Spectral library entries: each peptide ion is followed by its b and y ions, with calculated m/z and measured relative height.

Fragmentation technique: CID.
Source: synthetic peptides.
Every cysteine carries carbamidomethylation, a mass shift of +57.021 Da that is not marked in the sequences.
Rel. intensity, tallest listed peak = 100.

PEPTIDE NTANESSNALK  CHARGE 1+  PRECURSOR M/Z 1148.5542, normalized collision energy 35
```text
* 331.234 , 6.2 (y(3))
* 401.178 , 5.0 (b(4))
* 445.277 , 27.5 (y(4))
* 530.221 , 36.3 (b(5))
* 532.309 , 51.3 (y(5))
* 617.253 , 8.8 (b(6))
* 619.341 , 100.0 (y(6))
* 704.285 , 10.0 (b(7))
* 748.384 , 40.0 (y(7))
* 818.328 , 17.5 (b(8))
* 862.427 , 60.0 (y(8))
* 889.365 , 100.0 (b(9))
* 933.464 , 73.7 (y(9))
* 1002.449 , 55.0 (b(10))
* 1034.511 , 30.0 (y(10))
```

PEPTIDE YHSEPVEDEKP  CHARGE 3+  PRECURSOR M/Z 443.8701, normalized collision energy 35
```text
* 244.166 , 6.0 (y(2))
* 301.130 , 2.0 (b(2))
* 307.632 , 13.0 (b(5)^2)
* 309.142 , 21.0 (y(5)^2)
* 357.166 , 100.0 (b(6)^2)
* 358.677 , 2.0 (y(6)^2)
* 373.208 , 8.0 (y(3))
* 407.203 , 10.0 (y(7)^2)
* 421.688 , 60.0 (b(7)^2)
* 479.201 , 4.0 (b(8)^2)
* 488.235 , 30.0 (y(4))
* 515.240 , 2.0 (y(9)^2)
* 517.204 , 4.0 (b(4))
* 543.722 , 4.0 (b(9)^2)
* 607.770 , 23.0 (b(10)^2)
* 614.257 , 22.0 (b(5))
* 617.278 , 79.0 (y(5))
* 713.325 , 23.0 (b(6))
* 716.346 , 2.0 (y(6))
```

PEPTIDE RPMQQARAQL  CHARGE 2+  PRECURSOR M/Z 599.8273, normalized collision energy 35
```text
* 254.161 , 2.3 (b(2))
* 385.202 , 2.3 (b(3))
* 434.732 , 20.9 (b(7)^2)
* 470.251 , 11.6 (b(8)^2)
* 513.260 , 11.6 (b(4))
* 521.777 , 9.3 (y(9)^2)
* 534.280 , 100.0 (b(9)^2)
* 558.336 , 4.7 (y(5))
* 641.319 , 4.7 (b(5))
* 686.394 , 2.3 (y(6))
* 712.356 , 9.3 (b(6))
* 814.453 , 4.7 (y(7))
* 945.493 , 2.3 (y(8))
* 1042.546 , 23.3 (y(9))
```